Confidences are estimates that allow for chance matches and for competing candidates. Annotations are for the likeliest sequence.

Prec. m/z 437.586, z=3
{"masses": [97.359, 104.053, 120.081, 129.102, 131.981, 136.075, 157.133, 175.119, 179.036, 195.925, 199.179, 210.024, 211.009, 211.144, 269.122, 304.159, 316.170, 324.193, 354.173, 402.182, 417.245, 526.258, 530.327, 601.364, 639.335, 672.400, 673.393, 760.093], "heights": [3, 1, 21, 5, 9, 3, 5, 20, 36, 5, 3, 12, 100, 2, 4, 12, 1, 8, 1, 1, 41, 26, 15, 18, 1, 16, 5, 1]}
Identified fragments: y1 (175.119) | y2 (304.159) | y3 (417.245) | y4 (530.327) | y5 (601.364) | y6 (672.400) | b5 (526.258) | b6 (639.335) | int. PQQ (354.173)
Best hit: TPQQALAALLER (99%)
Modifications: none
Monoisotopic mass: 1309.7354 Da
Organism: Pseudomonas putida
Precursor neutral mass: 1309.736 Da
Order taken from the database: T1-A5

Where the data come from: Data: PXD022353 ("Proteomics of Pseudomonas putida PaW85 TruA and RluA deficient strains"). Taxon: Pseudomonas putida KT2440. Sample details: strain: PaW85 (KT2440 isogenic); material: whole cells; genotype: wild type; medium: M9 glucose + casamino acids; time: mid-log phase. Digestion: trypsin. MS instrument: LTQ Orbitrap XL.